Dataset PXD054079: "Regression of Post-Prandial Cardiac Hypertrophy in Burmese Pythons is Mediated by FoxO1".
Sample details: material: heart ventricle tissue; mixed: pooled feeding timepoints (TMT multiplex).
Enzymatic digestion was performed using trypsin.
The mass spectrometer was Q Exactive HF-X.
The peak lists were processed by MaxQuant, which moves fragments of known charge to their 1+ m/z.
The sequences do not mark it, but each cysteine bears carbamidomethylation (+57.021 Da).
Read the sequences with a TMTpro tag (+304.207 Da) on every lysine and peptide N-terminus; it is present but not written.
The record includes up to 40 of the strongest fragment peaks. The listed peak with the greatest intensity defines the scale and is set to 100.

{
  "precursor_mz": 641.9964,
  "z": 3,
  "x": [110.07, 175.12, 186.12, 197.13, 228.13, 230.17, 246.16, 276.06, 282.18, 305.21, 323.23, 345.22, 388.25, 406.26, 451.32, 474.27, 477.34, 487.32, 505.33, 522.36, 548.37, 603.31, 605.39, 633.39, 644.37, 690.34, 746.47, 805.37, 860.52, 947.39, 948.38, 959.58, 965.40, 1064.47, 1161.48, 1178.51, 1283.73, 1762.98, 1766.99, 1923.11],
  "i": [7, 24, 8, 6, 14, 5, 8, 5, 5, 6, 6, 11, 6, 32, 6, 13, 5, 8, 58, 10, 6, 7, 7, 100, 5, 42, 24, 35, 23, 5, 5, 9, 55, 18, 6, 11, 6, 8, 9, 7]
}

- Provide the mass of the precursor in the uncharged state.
  A neutral mass of 1922.967 Da follows from (m/z − 1.00728) × 3.

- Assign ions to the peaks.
  175.12	y1
228.13	VQ internal
246.16	y2
276.06	CD internal
305.21	cleaved tag
345.22	y3
406.26	b1
474.27	y4
477.34	a2
487.32	b2-H2O
505.33	b2
603.31	y5
605.39	a3
633.39	b3
690.34	y6
746.47	b4
805.37	y7
860.52	b5
947.39	y8-H2O
948.38	y8-NH3
959.58	b6
965.40	y8
1064.47	y9
1161.48	y10-NH3
1178.51	y10

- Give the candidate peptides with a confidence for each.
  TVQLNVCDSEEVAR, probability 99%

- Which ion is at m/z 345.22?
  The identity of the m/z 345.22 peak is y3: the last 3 residues (VAR), charge 1+.

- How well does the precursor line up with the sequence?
  Theoretical m/z = 641.9970, thus error = -1.0 ppm.